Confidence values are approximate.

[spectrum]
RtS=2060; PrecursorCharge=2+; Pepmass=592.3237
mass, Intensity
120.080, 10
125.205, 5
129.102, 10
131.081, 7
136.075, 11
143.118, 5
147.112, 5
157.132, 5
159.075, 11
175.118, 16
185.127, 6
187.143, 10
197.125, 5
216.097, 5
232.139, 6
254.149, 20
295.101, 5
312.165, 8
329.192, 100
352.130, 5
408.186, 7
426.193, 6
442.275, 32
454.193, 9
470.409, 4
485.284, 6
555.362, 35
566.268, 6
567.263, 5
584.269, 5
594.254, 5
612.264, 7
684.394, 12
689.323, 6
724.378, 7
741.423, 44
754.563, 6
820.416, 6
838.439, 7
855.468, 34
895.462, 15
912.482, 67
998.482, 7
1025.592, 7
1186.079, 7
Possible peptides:
1. GTLGNGELLPGR (99%)
Modified residues: none; Theoretical neutral mass: 1182.6357 Da; Intensity explained: 70%; Cleavages seen: 9 of 11; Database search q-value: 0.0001; Protein match: Prion-like-(Q/N-rich)-domain-bearing protein (CELE_Y41G9A.5, B7CED6); Protein's organism: Caenorhabditis elegans; Observed mass: 1182.633 Da
Assigned peaks:
a2	131.081
b2	159.075
y1	175.118
y2	232.139
b3-H2O	254.149
y3-NH3	312.165
y3	329.192
b5-NH3	426.193
y4	442.275
y5	555.362
b7-NH3	612.264
y6	684.394
y7	741.423
b9-NH3	838.439
b9	855.468
y9-NH3	895.462
y9	912.482

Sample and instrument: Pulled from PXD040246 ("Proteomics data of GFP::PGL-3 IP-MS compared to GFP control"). The sample was prepared from Caenorhabditis elegans. The sample: material: embryos; treatment: heat stress (26 °C); extract: GFP-Trap immunoprecipitation. The peptides come from proteins digested with trypsin. Instrument: Orbitrap Exploris 480 (fragmentation by HCD).